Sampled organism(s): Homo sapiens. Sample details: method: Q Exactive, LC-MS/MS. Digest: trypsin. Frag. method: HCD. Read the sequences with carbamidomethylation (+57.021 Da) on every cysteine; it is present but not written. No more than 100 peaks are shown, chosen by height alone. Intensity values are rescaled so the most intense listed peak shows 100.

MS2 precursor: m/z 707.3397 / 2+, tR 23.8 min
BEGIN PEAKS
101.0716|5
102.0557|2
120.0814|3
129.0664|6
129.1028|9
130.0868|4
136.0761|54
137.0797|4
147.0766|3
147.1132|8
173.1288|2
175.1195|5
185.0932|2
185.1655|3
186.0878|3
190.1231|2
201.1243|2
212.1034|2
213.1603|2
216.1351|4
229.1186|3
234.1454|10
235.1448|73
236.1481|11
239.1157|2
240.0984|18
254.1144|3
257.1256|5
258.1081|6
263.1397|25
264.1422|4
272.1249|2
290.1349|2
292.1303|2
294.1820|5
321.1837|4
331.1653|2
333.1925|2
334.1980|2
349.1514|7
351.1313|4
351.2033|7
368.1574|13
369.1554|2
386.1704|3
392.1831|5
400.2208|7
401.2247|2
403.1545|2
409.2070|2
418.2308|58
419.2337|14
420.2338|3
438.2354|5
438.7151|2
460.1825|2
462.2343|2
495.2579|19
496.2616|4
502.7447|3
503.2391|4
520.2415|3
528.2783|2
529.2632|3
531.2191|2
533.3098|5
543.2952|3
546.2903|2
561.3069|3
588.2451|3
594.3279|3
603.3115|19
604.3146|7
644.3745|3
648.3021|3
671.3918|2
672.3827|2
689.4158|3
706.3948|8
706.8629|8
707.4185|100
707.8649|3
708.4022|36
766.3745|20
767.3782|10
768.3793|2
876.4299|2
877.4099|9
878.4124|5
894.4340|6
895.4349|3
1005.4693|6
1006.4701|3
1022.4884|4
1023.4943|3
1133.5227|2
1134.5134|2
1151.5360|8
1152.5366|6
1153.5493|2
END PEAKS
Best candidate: YVEQQYGQPSSK (prob. 99%)
Chemical formula: C62H92N16O22; Calculated mass: 1412.6572 Da; Protein match: Solute carrier organic anion transporter family member 1B1 (SLCO1B1, Q9Y6L6); Location: 362-373; Taxon: Homo sapiens; Order taken from the database: Y1-V2, P9-S10
Labelled peaks:
147.1132  y1+
234.1454  y2+
418.2308  y4+
546.2903  y5+
603.3115  y6+
766.3745  y7+
894.4340  y8+
1022.4884  y9+
1151.5360  y10+
263.1397  b2+
392.1831  b3+
520.2415  b4+
648.3021  b5+
129.1028  y1-H2O+
130.0868  y1-NH3+
216.1351  y2-H2O+
400.2208  y4-H2O+
528.2783  y5-H2O+
529.2632  y5-NH3+
876.4299  y8-H2O+
877.4099  y8-NH3+
438.7151  y8-H2O++
1005.4693  y9-NH3+
502.7447  y9-H2O++
503.2391  y9-NH3++
1133.5227  y10-H2O+
235.1448  a2+
185.0932  internal PS
186.0878  internal GQ
201.1243  internal VE-CO
229.1186  internal VE
240.0984  internal EQ-H2O
254.1144  internal PSS-H2O
257.1256  internal QQ
258.1081  internal EQ
272.1249  internal PSS
292.1303  internal QY
349.1514  internal QYG
368.1574  internal EQQ-H2O
386.1704  internal EQQ
101.0716  immonium Q
102.0557  immonium E
136.0761  immonium Y
137.0797  immonium Y M+1
236.1481  a2+ M+1
264.1422  b2+ M+1
401.2247  y4-H2O+ M+1
419.2337  y4+ M+1
420.2338  y4+ M+2
604.3146  y6+ M+1
767.3782  y7+ M+1
768.3793  y7+ M+2
878.4124  y8-NH3+ M+1
895.4349  y8+ M+1
1006.4701  y9-NH3+ M+1
1023.4943  y9+ M+1
1152.5366  y10+ M+1
1153.5493  y10+ M+2